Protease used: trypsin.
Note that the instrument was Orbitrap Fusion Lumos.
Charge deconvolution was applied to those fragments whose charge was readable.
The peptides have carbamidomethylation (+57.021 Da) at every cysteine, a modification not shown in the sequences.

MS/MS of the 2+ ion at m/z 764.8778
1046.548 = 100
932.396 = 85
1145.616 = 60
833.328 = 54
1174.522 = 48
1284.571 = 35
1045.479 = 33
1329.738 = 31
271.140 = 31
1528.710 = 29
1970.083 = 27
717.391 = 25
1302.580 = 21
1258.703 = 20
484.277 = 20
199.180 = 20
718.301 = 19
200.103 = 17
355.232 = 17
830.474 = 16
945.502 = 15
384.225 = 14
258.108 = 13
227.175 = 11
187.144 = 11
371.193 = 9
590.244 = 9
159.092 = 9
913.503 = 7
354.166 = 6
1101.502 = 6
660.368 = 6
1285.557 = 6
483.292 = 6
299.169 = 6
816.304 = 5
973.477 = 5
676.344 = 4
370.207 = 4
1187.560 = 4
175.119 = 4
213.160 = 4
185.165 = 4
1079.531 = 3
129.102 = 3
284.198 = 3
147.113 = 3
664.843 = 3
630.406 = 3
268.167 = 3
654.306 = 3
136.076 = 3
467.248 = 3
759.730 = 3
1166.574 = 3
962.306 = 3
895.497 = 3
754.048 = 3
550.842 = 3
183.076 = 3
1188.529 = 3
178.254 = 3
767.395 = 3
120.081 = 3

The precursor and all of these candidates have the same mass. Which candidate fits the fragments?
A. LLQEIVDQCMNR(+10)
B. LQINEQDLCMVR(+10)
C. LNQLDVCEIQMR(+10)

A (LLQEIVDQCMNR(+10)). Matching b and y ions: 11 for A, 3 for B and 0 for C.

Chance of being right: 99%
Assigned peaks: 185.17 -> internal-IV-CO, 199.18 -> a2, 213.16 -> internal-IV, 227.18 -> b2, 258.11 -> internal-QE, 299.17 -> y2, 355.23 -> b3, 371.19 -> internal-LQE, 467.25 -> b4-NH3, 484.28 -> b4, 590.24 -> y4, 718.30 -> y5, 816.30 -> y6-NH3, 833.33 -> y6, 932.40 -> y7, 1045.48 -> y8, 1174.52 -> y9, 1284.57 -> y10-H2O, 1285.56 -> y10-NH3, 1302.58 -> y10